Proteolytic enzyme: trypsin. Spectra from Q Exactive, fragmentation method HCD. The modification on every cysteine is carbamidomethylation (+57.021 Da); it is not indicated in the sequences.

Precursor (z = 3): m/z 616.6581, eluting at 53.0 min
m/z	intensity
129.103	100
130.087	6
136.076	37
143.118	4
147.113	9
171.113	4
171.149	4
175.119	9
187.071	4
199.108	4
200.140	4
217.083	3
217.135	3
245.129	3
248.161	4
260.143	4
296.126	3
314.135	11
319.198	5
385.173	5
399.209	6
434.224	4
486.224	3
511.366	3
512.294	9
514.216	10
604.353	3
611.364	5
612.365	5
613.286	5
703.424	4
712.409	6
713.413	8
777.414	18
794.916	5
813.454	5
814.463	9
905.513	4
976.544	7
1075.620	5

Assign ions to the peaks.
147.113 -> y1 +K; 248.161 -> y2 +T; 319.198 -> y3 +A; 434.224 -> y4 +D; 777.414 -> y7 +PFV; 905.513 -> y8 +K; 976.544 -> y9 +A; 1075.620 -> y10 +V; 794.916 -> y15^2; 260.143 -> b2 +MK; 129.103 -> y1-H2O; 130.087 -> y1-NH3; 296.126 -> int. PTD-H2O; 314.135 -> int. PTD; 385.173 -> int. PTDA; 514.216 -> int. PTDAE; 613.286 -> int. PTDAEV

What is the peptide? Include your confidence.
1) MKPTDAEVAKPFVDATK [99%]

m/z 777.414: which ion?
The ion observed at m/z 777.414 is y7. It represents the last 7 residues (PFVDATK), charge 1+.

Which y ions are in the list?
y1, y2, y3, y4, y7, y8, y9, y10 and y15.

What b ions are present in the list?
b2.

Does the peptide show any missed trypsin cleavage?
None.